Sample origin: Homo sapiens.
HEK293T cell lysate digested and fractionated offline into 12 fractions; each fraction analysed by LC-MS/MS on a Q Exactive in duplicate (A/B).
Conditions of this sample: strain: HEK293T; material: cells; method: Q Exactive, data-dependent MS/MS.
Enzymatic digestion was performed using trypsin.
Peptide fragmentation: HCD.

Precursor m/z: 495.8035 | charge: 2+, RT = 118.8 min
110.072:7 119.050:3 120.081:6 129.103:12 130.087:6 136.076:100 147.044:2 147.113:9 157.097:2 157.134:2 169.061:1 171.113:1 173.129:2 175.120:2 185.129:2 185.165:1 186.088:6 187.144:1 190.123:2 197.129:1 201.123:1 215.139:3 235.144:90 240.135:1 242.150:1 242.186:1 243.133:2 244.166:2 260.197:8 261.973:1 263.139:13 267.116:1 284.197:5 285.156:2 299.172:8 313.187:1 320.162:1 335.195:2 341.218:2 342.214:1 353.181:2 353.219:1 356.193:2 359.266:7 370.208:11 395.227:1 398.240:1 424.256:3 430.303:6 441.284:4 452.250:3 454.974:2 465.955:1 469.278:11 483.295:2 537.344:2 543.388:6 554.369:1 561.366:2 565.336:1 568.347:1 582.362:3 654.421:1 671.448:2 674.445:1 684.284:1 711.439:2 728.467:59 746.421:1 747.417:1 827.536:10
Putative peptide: YVGQLAVLK
Confidence: 99%
Error: +1.5 ppm
Share of listed intensity explained: 80%
Cleavages seen: 8 of 8
Measured neutral mass: 989.592 Da
Residues whose order the peaks leave open: none
Matched peaks: y1-18 at 129.103 | y1-17 at 130.087 | immonium Y at 136.076 | y1 at 147.113 | internal VG at 157.097 | internal LA-28 at 157.134 | internal AV at 171.113 | internal LA at 185.129 | internal GQ at 186.088 | a2 at 235.144 | internal QL at 242.150 | y2-18 at 242.186 | y2 at 260.197 | b2 at 263.139 | internal LAV at 284.197 | internal VGQ at 285.156 | internal GQL at 299.172 | internal QLA at 313.187 | b3 at 320.162 | y3 at 359.266 | internal GQLA at 370.208 | internal VGQL at 398.240 | y4 at 430.303 | y5 at 543.388 | y6-17 at 654.421 | y6 at 671.448 | y7-17 at 711.439 | y7 at 728.467 | y8 at 827.536